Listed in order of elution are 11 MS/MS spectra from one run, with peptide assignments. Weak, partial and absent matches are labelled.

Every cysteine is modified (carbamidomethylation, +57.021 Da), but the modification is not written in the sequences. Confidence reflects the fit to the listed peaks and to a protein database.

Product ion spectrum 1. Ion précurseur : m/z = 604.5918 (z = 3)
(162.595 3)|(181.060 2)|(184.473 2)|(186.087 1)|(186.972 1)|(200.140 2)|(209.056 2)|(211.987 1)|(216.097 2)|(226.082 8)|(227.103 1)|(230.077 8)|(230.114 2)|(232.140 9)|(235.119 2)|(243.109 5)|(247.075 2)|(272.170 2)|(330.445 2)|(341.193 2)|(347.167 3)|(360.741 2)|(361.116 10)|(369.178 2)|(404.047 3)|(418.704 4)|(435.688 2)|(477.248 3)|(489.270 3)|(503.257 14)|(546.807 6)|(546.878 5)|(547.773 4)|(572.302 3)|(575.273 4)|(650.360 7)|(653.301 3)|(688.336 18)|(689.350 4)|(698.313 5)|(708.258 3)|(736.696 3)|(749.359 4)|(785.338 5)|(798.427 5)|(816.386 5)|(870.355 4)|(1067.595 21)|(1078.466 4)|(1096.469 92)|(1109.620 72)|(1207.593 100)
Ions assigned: 226.082 b2-NH3, 243.109 b2, 361.116 int(MDN), 435.688 y8++, 653.301 y12-H2O++, 698.313 y6, 785.338 y14++, 870.355 y8, 1078.466 y10-H2O, 1096.469 y10
Interpretation: NQMDNIPEGDHGDQNK (very likely, 90%)
Chemical formula: C71H110N24O30S; Monoisotopic mass: 1810.7540 Da; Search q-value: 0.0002; Observed mass: 1810.754 Da

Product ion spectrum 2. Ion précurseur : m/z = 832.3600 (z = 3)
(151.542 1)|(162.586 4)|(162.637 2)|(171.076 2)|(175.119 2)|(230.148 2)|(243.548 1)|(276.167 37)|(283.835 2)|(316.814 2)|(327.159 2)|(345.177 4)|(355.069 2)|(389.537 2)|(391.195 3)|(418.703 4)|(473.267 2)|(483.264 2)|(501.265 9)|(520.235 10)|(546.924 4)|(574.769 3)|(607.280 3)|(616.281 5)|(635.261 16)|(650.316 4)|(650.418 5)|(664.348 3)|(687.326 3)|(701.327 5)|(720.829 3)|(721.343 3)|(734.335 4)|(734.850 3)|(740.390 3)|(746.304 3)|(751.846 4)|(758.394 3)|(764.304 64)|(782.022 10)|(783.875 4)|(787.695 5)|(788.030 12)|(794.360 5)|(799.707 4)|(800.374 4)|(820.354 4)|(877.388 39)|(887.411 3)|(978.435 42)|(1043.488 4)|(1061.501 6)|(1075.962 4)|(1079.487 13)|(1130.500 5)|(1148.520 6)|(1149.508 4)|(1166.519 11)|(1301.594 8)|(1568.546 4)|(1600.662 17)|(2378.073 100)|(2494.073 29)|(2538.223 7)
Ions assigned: 175.119 y1, 230.148 b2, 276.167 y2, 345.177 b3, 391.195 y3, 483.264 b5-H2O, 501.265 b5, 520.235 y4, 574.769 b11++, 635.261 y5, 740.390 b7-H2O, 746.304 y6-H2O, 758.394 b7, 764.304 y6, 799.707 precursor-H3PO4+++, 820.354 y15-H3PO4++, 877.388 y7, 978.435 y8, 1043.488 b10-H2O, 1061.501 b10, 1075.962 y19++, 1079.487 y9, 1148.520 y10-H2O, 1149.508 y10-NH3, 1166.519 y10, 1600.662 b15-H2O
Interpretation: KTDGVKESSEST(+79.97)STTIEDEDTR (toss-up, 50%); alternatively KTDGVKESSES(+79.97)TSTTIEDEDTR (long shot, 30%); alternatively KTDGVKESS(+79.97)ESTSTTIEDEDTR (long shot, 5%); alternatively KTDGVKES(+79.97)SESTSTTIEDEDTR (long shot, 5%)
Observed mass: 2494.058 Da

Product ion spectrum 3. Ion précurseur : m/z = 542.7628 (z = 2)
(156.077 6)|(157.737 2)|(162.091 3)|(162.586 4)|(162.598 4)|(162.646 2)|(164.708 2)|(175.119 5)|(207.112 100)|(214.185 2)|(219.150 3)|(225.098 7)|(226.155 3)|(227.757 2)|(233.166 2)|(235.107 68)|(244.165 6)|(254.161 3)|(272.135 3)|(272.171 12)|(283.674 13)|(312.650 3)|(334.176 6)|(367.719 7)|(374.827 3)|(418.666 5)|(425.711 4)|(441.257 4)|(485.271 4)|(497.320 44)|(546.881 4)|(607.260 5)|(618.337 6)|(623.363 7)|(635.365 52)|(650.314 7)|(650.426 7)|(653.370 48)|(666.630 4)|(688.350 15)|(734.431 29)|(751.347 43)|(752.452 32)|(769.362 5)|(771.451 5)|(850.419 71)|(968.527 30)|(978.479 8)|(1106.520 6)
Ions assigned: 207.112 a2, 226.155 y2-H2O, 235.107 b2, 244.165 y2, 254.161 int(PR), 283.674 y5-H3PO4++, 334.176 b3, 425.711 y7++, 497.320 y4, 653.370 y6-H3PO4, 751.347 y6, 850.419 y7
Interpretation: SFVSS(+79.97)PRPK (very likely, 90%)
Chemical formula: C45H74N13O16P; Monoisotopic mass: 1083.5114 Da; Observed mass: 1083.511 Da

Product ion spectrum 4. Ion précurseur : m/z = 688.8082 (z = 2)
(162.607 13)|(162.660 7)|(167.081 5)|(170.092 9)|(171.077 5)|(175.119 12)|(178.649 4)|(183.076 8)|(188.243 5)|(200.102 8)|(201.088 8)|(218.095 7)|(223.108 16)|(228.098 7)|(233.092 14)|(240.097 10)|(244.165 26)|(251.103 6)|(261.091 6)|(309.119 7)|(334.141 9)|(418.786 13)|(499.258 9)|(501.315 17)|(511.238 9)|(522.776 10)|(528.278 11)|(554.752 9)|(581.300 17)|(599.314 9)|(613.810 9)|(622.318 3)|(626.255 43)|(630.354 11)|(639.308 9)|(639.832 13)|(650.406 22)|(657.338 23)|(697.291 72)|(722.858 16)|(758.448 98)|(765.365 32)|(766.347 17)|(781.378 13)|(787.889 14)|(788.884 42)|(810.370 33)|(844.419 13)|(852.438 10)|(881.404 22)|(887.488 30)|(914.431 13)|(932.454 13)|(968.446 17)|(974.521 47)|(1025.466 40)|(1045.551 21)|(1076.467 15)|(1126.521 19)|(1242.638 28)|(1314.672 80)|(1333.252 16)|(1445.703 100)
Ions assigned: 200.102 int(AGA), 223.108 a2, 233.092 b2-H2O, 244.165 y2, 251.103 b2, 334.141 b3-H2O, 528.278 y6-H3PO4, 554.752 y12-H2O++, 599.314 y7-H3PO4, 626.255 y6, 697.291 y7, 810.370 y8, 881.404 y9, 968.446 y10, 1025.466 y11, 1126.521 y12
Interpretation: YSTGSAIAGASS(+79.97)PK (very likely, 85%); alternatively YSTGSAIAGAS(+79.97)SPK (long shot, 15%)
Chemical formula: C55H90N15O24P; Monoisotopic mass: 1375.6021 Da; Observed mass: 1375.602 Da

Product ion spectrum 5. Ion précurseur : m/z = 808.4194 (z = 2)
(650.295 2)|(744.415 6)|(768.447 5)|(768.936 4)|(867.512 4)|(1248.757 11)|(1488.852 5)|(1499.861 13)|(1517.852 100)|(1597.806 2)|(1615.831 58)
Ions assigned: 867.512 y9, 1248.757 y12, 1615.831 precursor
Interpretation: (+42.01)-ASS(+79.97)PKRPSLGAVAPR (toss-up, 45%); alternatively (+42.01)-AS(+79.97)SPKRPSLGAVAPR (long shot, 15%)
Observed mass: 1614.824 Da

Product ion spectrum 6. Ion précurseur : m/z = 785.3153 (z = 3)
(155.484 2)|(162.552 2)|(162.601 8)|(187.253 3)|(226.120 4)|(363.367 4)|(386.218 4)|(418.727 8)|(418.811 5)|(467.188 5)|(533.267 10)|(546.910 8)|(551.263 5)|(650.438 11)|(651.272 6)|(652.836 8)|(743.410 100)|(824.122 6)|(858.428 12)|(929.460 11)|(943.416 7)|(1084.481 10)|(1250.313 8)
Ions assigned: 533.267 y5, 743.410 y7, 858.428 y8, 929.460 y9
Interpretation: KAEDEMS(+79.97)GTTS(+79.97)QADPIDATAR (long shot, 15%); alternatively KAEDEMS(+79.97)GTT(+79.97)SQADPIDATAR (long shot, 10%); alternatively KAEDEMS(+79.97)GT(+79.97)TSQADPIDATAR (long shot, 10%); alternatively KAEDEMSGTT(+79.97)S(+79.97)QADPIDATAR (long shot, 10%)
Observed mass: 2352.924 Da

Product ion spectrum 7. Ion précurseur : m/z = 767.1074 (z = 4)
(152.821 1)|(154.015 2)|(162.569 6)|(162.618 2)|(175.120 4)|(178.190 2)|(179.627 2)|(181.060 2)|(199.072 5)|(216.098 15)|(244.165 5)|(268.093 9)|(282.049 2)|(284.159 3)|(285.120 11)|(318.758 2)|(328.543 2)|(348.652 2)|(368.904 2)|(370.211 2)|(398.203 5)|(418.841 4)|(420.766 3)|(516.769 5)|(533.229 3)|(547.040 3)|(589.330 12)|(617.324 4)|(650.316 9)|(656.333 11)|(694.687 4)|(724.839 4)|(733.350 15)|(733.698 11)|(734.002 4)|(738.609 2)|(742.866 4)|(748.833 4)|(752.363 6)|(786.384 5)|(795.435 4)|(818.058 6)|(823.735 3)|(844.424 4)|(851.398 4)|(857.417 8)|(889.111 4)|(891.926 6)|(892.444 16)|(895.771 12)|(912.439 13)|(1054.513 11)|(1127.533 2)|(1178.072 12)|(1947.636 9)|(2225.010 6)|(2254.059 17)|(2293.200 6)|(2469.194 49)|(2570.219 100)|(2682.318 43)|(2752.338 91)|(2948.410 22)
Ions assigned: 175.120 y1, 199.072 b2-NH3, 216.098 b2, 285.120 b3-H3PO4, 398.203 b4-H3PO4, 516.769 y9++, 589.330 y5, 752.363 y14-NH3++, 823.735 y22+++, 857.417 y23+++, 1127.533 y20++, 1178.072 y21++, 2254.059 y20, 2469.194 y22, 2570.219 y23, 2752.338 y25-H3PO4
Interpretation: SQS(+79.97)LTNTFSETLRGNTTDDEAKAETIR (likely, 80%); alternatively SQSLT(+79.97)NTFSETLRGNTTDDEAKAETIR (long shot, 10%)
Observed mass: 3064.400 Da

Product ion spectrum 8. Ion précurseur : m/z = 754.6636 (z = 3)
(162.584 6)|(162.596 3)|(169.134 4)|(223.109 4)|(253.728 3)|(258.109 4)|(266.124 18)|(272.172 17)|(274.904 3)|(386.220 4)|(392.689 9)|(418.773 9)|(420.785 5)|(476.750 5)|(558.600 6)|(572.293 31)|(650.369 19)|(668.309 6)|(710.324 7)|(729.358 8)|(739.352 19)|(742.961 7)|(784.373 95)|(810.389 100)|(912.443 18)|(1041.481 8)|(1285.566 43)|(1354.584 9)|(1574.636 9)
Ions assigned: 258.109 int(EQ), 266.124 b2, 272.172 y2, 386.220 y3, 392.689 y6++, 572.293 y4, 668.309 b6, 739.352 b7, 784.373 y6, 810.389 b8, 912.443 y7, 1041.481 y8
Interpretation: HQPSFAAAPS(+79.97)FEQPDWNPR (near certain, 99%)
Chemical formula: C99H137N28O32P; Monoisotopic mass: 2260.9691 Da; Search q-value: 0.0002; Observed mass: 2260.969 Da

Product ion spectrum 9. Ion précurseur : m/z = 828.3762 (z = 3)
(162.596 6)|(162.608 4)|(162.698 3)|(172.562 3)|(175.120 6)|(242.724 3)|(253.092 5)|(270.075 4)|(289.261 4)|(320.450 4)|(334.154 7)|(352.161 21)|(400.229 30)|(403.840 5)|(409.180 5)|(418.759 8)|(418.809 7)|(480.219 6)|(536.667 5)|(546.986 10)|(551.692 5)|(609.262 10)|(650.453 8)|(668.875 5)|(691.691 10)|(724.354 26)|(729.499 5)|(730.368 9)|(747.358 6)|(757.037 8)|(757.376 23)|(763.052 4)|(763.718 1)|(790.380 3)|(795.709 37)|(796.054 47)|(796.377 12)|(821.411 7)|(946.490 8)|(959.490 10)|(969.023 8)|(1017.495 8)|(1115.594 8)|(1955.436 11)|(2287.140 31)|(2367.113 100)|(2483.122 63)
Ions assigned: 175.120 y1, 334.154 b3-H2O, 352.161 b3, 400.229 y3, 409.180 b4, 480.219 b5, 609.262 b6, 795.709 precursor-H3PO4+++, 821.411 b8, 1017.495 y19-H3PO4++, 2483.122 precursor
Interpretation: VDHGAEIVMEALRLS(+79.97)GGTS(+79.97)PQR (toss-up, 55%); alternatively VDHGAEIVMEALRLSGGT(+79.97)S(+79.97)PQR (long shot, 30%); alternatively VDHGAEIVMEALRLS(+79.97)GGT(+79.97)SPQR (long shot, 5%)
Observed mass: 2482.107 Da

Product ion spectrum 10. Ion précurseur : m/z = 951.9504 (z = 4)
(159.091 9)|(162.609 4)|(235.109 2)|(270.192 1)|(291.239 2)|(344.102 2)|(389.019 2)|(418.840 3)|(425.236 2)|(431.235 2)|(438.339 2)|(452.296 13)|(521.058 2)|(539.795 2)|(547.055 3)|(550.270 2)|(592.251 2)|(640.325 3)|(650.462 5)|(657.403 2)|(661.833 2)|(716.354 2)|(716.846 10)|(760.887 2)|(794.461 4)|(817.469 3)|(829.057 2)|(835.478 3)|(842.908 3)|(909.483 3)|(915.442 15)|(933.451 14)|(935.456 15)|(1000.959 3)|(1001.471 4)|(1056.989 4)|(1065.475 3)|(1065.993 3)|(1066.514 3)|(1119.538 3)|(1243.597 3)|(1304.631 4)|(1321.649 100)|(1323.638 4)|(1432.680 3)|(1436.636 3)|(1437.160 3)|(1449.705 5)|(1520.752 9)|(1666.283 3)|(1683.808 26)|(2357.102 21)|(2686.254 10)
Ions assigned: 159.091 Imm-W, 235.109 int(YA), 270.192 b2, 431.235 y4, 452.296 b4-H3PO4, 539.795 b10-H3PO4++, 550.270 b4, 640.325 b13-H3PO4++, 657.403 y6, 716.354 y13-H2O++, 716.846 y13-NH3++, 760.887 y14++, 794.461 y7, 829.057 y24+++, 835.478 b8-H3PO4, 842.908 y33++++, 909.483 y8, 915.442 b8-H2O, 933.451 b8, 935.456 y17++, 1000.959 y18++, 1056.989 y19-NH3++, 1119.538 b9, 1304.631 y12-NH3, 1321.649 y12, 1432.680 y13-NH3, 1449.705 y13, 1520.752 y14, 1683.808 y15, 2357.102 y22, 2686.254 y27
Interpretation: RLS(+79.97)LPNTAWGSGGAGGLEMSVYAQPGEEDHLLAANR (near certain, 99%)
Chemical formula: C160H251N48O56PS; Monoisotopic mass: 3803.7727 Da; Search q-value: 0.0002; Observed mass: 3803.772 Da

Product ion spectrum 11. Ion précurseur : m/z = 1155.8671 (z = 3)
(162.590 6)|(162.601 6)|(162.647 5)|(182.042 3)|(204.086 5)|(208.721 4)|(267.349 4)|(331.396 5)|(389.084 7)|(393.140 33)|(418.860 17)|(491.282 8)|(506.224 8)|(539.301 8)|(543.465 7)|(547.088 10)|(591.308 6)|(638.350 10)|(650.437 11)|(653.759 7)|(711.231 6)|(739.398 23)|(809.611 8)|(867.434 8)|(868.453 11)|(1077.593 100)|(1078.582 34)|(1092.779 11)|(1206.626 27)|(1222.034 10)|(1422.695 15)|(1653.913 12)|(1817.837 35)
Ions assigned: 393.140 b3, 491.282 y5, 506.224 b4, 539.301 y10++, 638.350 y6, 739.398 y7, 1077.593 y10, 1206.626 y11, 1817.837 b16-H3PO4
Interpretation: YNDLLTLDDLENLTS(+79.97)DQSEEPLQTFSSGLK (long shot, 35%); alternatively YNDLLT(+79.97)LDDLENLTSDQSEEPLQTFSSGLK (long shot, 35%); alternatively YNDLLTLDDLENLT(+79.97)SDQSEEPLQTFSSGLK (long shot, 20%)
Observed mass: 3464.579 Da

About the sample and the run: The sample originates from Carassius carassius. Experimental condition: material: brain; extract: phosphopeptides (TiO2 enrichment). Digestion enzyme: trypsin. The mass spectrometer used for acquisition was Q Exactive.